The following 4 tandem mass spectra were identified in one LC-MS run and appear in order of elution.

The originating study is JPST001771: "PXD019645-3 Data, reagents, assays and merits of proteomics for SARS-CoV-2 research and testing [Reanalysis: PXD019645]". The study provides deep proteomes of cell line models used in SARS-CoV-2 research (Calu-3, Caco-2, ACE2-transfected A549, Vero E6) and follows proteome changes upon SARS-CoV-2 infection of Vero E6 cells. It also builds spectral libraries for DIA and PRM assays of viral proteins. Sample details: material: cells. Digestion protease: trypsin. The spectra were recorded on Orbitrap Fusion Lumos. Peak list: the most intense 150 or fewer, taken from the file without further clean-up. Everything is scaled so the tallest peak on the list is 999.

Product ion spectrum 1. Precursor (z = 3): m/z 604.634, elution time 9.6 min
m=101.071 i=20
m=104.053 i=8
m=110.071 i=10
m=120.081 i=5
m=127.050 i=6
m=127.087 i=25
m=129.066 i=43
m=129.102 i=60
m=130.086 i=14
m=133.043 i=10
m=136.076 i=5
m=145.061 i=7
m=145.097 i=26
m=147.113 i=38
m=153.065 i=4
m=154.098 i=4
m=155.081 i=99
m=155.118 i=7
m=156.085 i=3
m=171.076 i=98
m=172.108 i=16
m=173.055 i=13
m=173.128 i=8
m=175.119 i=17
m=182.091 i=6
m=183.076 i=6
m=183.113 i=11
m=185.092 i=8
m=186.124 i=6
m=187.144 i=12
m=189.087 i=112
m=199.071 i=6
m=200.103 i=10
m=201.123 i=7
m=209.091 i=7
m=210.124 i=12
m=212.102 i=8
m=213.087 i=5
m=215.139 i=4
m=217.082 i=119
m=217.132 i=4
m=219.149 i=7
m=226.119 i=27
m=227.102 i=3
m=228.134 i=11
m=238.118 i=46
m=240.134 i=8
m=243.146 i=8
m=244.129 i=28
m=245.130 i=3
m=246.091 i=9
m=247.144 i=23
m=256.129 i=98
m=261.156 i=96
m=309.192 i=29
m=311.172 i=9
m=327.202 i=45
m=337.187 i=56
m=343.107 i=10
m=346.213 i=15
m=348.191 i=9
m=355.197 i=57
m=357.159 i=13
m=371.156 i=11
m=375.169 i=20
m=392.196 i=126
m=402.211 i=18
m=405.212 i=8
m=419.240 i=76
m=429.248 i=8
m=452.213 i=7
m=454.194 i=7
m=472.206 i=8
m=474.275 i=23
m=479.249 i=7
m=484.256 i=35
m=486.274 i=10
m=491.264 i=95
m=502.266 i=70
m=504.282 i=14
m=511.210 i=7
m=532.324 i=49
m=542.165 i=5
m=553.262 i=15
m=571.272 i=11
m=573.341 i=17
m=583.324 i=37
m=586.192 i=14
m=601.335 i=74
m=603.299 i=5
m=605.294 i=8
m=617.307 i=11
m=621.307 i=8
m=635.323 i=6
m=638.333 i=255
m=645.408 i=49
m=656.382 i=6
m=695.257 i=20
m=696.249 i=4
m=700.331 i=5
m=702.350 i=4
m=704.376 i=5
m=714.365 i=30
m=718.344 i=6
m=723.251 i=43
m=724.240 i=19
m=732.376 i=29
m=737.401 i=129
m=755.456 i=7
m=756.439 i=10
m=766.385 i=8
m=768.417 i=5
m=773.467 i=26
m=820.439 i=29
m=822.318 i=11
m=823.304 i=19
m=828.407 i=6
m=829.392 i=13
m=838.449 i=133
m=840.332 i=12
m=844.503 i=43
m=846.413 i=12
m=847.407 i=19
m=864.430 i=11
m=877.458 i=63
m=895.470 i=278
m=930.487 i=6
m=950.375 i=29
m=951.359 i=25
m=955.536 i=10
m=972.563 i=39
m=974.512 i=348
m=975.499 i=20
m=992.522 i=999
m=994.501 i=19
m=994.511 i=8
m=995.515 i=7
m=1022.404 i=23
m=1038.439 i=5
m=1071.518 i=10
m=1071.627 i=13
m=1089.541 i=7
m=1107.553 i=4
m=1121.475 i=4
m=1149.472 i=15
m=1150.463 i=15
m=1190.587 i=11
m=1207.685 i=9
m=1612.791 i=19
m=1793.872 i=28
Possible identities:
1. QAC[+57.0215]EDHVQAQILPFR [fairly high]
PTMs: carbamidomethylation on C3
Theoretical neutral mass: 1810.8785 Da
Bonds covered: 9 of 14
Order taken from the database: Q1-A2, C3-H6, P13-F14
Assignments: 419.240: y(3); 532.324: y(4); 645.408: y(5); 723.251: b(6)-H2O; 844.503: y(7); 972.563: y(8); 950.375: b(8)-H2O; 773.467: y(6); 951.359: b(8)-NH3; 1022.404: b(9)-NH3; 101.071: a(1); 1612.791: y(13); 724.240: b(6)-NH3; 823.304: b(7)-NH3; 402.211: y(3)-NH3; 175.119: y(1); 172.108: a(2); 1149.472: b(10)-H2O; 586.192: b(5)-H2O; 1071.627: y(9); 210.124: y(3)²⁺; 840.332: b(7); 822.318: b(7)-H2O; 955.536: y(8)-NH3; 133.043: immonium C(cam); 110.071: immonium H; 756.439: y(6)-NH3; 200.103: b(2); 343.107: b(3)-NH3; 511.210: b(9)-H2O²⁺; 183.076: b(2)-NH3; 182.091: b(2)-H2O; 120.081: immonium F

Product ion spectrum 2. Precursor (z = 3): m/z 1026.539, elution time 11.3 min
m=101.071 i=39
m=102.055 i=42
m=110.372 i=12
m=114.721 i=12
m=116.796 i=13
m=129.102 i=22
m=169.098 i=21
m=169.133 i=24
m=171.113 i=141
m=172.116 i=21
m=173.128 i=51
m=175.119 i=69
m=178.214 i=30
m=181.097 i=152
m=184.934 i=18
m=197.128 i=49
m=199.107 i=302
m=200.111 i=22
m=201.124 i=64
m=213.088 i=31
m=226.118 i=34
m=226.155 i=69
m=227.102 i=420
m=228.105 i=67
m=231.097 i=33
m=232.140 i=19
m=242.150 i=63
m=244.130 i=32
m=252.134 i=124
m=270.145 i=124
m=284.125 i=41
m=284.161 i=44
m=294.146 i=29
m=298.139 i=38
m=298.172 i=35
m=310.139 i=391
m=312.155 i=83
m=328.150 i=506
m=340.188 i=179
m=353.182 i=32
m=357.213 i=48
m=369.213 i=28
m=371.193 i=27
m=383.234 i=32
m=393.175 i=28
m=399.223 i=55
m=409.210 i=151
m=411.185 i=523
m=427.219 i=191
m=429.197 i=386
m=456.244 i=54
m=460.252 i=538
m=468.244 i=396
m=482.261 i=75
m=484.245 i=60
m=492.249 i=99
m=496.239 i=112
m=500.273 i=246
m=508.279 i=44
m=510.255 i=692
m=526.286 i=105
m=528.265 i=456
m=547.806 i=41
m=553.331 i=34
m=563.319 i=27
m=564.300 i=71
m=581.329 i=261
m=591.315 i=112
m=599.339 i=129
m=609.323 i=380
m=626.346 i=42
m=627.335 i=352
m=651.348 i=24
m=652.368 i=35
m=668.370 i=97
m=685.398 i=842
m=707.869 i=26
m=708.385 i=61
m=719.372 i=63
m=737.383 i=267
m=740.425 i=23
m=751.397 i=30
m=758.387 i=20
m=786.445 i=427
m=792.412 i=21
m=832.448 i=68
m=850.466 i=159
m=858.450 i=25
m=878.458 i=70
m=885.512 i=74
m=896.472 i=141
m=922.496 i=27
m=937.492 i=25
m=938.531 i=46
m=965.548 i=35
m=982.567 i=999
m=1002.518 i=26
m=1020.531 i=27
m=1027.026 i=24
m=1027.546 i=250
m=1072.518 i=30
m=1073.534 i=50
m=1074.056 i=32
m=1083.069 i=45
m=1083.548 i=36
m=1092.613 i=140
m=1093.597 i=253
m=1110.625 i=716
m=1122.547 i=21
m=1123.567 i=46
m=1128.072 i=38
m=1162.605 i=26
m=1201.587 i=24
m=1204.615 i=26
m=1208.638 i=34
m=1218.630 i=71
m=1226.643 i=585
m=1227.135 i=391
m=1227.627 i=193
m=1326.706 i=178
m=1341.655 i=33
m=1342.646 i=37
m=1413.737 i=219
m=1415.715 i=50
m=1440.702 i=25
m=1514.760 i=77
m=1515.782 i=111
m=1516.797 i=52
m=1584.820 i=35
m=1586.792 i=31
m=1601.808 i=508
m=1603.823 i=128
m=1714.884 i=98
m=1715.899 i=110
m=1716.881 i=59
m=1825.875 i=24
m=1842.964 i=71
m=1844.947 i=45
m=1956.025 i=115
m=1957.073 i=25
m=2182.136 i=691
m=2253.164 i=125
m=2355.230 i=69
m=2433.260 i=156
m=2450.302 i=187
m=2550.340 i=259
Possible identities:
1. TPETVVPTAPELQISTSTDQPVTPKPTSR [high]
PTMs: none
Theoretical neutral mass: 3076.5928 Da
Bonds covered: 20 of 28
Order taken from the database: T1-P2, P7-T8, P10-E11, S15-T16, T18-D19, P24-K25, P26-S28
Assignments: 982.567: y(9); 685.398: y(6); 1110.625: y(10); 510.255: b(5)-H2O; 2182.136: y(20); 460.252: y(4); 411.185: b(4)-H2O; 1601.808: y(15); 328.150: b(3); 528.265: b(5); 786.445: y(7); 227.102: PE internal; 468.244: PELQ internal; 310.139: b(3)-H2O; 429.197: b(4); 609.323: b(6)-H2O; 627.335: b(6); 199.107: b(2); 581.329: PELQI internal; 2550.340: y(24); 1093.597: y(10)-NH3; 500.273: a(5); 1413.737: y(13); 427.219: PETV internal; 340.188: PEL internal; 1326.706: y(12); 2433.260: y(23)-H2O; 181.097: b(2)-H2O; 171.113: a(2); 896.472: b(9); 1092.613: y(10)-H2O; 599.339: a(6); 2253.164: y(21); 252.134: PTA-H2O internal; 270.145: PTA internal; 1956.025: y(18); 496.239: PTAPE internal; 1715.899: y(16) isotope; 526.286: PETVV internal; 1714.884: y(16); 668.370: y(6)-NH3; 885.512: y(8); 1842.964: y(17); 878.458: b(9)-H2O; 226.155: PK internal; 175.119: y(1); 228.105: PE internal isotope; 201.124: TV internal; 242.150: LQ internal; 173.128: TV-CO internal; 197.128: VP internal; 102.055: immonium E; 101.071: immonium Q; 298.139: APE internal; 965.548: y(9)-NH3; 1208.638: y(11)-NH3; 226.118: QP internal; 231.097: ET internal; 353.182: ELQ-H2O internal; 213.088: ET-H2O internal; 369.213: VPTA internal; 371.193: ELQ internal; 1020.531: p-H2O³⁺; 169.133: VP-CO internal; 200.111: b(2) isotope; 172.116: a(2) isotope; 792.412: y(15)-H2O²⁺; 169.098: AP internal

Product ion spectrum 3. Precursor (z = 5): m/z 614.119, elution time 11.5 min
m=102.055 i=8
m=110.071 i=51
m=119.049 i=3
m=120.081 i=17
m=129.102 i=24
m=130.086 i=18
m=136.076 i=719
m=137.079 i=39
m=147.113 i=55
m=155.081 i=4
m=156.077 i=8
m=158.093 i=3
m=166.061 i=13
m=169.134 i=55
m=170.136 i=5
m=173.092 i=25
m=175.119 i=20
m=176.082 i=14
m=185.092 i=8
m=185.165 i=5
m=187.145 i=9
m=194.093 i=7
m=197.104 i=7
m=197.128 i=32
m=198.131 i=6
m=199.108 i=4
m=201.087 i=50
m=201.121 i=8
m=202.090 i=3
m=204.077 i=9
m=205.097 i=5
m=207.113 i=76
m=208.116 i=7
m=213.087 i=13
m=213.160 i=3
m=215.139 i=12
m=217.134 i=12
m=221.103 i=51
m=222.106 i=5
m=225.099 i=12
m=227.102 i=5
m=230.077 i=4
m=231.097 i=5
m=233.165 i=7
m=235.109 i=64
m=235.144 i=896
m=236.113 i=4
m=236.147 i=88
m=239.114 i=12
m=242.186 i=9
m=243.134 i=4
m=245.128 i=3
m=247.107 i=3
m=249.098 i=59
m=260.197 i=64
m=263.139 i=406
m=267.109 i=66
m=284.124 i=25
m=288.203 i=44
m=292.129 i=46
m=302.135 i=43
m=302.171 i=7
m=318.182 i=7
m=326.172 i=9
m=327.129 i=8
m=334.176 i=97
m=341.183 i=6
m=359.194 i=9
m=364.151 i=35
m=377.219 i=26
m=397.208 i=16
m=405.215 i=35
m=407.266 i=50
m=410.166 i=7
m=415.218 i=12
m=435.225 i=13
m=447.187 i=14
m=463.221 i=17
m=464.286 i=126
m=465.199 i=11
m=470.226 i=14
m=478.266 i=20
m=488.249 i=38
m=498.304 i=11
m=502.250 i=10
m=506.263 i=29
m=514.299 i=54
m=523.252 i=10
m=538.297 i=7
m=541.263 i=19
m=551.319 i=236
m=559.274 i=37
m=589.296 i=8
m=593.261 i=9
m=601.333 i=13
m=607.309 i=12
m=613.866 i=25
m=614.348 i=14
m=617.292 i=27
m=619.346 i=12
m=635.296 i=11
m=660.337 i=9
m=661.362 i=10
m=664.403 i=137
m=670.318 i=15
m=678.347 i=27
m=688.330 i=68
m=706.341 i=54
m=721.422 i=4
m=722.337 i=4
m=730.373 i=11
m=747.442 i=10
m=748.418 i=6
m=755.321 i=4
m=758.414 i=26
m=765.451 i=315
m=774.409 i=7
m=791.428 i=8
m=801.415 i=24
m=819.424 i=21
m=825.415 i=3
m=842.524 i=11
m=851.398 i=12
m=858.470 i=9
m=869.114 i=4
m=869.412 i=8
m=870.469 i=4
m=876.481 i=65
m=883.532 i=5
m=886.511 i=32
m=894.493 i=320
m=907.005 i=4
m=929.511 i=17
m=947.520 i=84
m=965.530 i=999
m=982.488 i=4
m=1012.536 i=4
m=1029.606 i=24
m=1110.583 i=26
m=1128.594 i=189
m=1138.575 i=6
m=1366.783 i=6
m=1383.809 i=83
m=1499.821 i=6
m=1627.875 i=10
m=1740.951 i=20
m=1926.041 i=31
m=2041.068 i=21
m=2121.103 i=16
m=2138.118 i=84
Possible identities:
1. EHPVIESHPDNALEDLRLDKPFPELR [fairly high]
PTMs: none
Theoretical neutral mass: 3065.5570 Da
Bonds covered: 13 of 25
Order taken from the database: E1-H2, P3-H8, N11-A12, E14-D15, L16-D19, P23-E24
Assignments: 2138.118: y(18); 1383.809: y(11); 267.109: b(2); 249.098: b(2)-H2O; 514.299: y(4); 110.071: immonium H; 288.203: y(2); 886.511: y(7); 1926.041: y(16); 758.414: y(6); 2041.068: y(17); 1740.951: y(14); 175.119: y(1); 120.081: immonium F; 2121.103: y(18)-NH3; 239.114: a(2); 1627.875: y(13); 661.362: y(5); 102.055: a(1); 1366.783: y(11)-NH3; 158.093: y(1)-NH3

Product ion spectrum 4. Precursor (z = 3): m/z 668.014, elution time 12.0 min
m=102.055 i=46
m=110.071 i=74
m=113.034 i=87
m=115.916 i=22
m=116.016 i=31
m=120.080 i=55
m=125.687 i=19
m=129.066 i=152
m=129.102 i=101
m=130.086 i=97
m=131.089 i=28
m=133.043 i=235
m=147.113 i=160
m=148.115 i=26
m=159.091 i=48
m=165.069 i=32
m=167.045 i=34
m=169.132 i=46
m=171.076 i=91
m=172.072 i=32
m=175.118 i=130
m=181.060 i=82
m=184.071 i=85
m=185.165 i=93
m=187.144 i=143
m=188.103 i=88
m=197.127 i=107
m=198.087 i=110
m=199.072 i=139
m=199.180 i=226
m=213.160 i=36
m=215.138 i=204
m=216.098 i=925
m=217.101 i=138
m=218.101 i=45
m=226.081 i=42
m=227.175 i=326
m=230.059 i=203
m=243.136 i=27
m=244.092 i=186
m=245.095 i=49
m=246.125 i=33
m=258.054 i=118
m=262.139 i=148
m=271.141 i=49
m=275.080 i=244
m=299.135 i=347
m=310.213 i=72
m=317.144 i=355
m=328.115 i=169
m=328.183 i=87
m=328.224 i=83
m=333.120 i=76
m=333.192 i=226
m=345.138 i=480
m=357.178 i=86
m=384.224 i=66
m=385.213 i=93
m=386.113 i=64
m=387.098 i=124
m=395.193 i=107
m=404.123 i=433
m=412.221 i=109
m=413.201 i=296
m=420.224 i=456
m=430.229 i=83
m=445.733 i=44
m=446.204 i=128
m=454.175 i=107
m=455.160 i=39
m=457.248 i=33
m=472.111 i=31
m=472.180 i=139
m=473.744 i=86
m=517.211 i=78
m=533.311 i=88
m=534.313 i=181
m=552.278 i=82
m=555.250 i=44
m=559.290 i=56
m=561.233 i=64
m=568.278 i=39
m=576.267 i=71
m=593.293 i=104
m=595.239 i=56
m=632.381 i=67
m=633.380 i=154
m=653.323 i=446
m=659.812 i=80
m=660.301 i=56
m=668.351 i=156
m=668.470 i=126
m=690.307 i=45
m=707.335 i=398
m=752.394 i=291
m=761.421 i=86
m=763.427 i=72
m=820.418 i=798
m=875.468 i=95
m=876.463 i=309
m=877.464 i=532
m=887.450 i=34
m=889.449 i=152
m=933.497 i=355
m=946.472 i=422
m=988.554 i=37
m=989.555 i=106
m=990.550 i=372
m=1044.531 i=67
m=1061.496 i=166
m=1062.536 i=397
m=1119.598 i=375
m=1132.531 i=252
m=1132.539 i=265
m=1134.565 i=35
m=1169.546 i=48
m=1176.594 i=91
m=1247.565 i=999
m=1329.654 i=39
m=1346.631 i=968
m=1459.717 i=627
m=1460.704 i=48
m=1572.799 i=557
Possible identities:
1. TNTIILVDADGHVTFTER [high]
PTMs: none
Theoretical neutral mass: 2001.0167 Da
Bonds covered: 14 of 17
Order taken from the database: T1-N2, F15-E17
Assignments: 1247.565: y(11); 1346.631: y(12); 216.098: b(2); 1459.717: y(13); 1572.799: y(14); 653.323: y(5); 946.472: y(8); 317.144: b(3); 299.135: b(3)-H2O; 413.201: b(4)-NH3; 752.394: y(6); 1132.539: y(10); 244.092: ADG internal; 1061.496: y(9); 889.449: y(7); 199.072: b(2)-NH3; 217.101: b(2) isotope; 175.118: y(1); 198.087: b(2)-H2O; 412.221: b(4)-H2O; 188.103: a(2); 328.183: LVD internal; 473.744: y(8)²⁺; 328.224: TII internal; 430.229: b(4); 552.278: y(4); 110.071: immonium H; 310.213: TII-H2O internal; 120.080: immonium F; 245.095: ADG internal isotope; 102.055: immonium E
Probable second peptide in the scan: TNEINEVLSWK, 2+, precursor 666.84. Ions: 147.113: y(1); 333.192: y(2); 345.138: b(3); 420.224: y(3); 533.311: y(4); 761.421: y(6)